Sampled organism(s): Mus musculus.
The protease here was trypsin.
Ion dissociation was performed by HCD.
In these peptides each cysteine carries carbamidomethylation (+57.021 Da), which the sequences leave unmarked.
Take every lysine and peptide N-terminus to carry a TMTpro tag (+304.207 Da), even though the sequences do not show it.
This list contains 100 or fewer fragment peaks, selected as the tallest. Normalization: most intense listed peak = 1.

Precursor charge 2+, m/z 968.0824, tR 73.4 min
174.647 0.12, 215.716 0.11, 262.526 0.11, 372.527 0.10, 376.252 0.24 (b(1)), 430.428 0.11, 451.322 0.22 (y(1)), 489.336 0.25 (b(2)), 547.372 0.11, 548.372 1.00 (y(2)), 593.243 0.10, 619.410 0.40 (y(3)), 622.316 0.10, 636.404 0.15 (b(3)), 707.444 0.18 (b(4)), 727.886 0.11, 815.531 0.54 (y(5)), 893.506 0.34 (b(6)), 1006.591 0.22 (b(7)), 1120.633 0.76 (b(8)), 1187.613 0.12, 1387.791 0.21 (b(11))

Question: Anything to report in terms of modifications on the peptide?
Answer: None.

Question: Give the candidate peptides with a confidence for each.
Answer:
#1 ALFAGELNPVAPK (prob. 99%)

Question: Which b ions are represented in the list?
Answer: b1, b2, b3, b4, b6, b7, b8 and b11.

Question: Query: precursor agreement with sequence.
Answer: The computed m/z is 968.0816; the error is therefore +0.8 ppm.

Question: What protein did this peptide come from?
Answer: AP-3 complex subunit delta-1 (Ap3d1, O54774), residues 598 to 610.